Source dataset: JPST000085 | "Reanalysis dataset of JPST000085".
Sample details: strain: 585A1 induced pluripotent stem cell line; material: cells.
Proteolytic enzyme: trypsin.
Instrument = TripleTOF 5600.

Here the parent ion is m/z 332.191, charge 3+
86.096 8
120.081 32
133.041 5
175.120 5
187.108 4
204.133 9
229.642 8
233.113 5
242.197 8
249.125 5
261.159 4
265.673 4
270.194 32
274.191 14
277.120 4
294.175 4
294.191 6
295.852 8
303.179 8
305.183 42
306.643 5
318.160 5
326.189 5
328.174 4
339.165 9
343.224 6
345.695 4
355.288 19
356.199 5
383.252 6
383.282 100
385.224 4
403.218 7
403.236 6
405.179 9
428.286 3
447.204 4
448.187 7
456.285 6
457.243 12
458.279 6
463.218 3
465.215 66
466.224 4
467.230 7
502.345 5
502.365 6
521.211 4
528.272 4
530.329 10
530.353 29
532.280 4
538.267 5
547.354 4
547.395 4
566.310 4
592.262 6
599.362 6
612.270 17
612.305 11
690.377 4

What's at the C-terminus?
K (lysine).

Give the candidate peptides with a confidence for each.
1. RLLFC[+57.0215]TGK (0.90)

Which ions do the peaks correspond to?
imm(L/I) 86.096, imm(F) 120.081, y2-NH3 187.108, y2 204.133, y4^2+ 233.113, a2 242.197, internal-LF 261.159, b4^2+ 265.673, b2 270.194, y3 305.183, y5^2+ 306.643, precursor-H2O^3+ 326.189, b5^2+ 345.695, a3 355.288, b3 383.282, y4-H2O 447.204, y4-NH3 448.187, y4 465.215, b4 530.353, y5 612.270, b5 690.377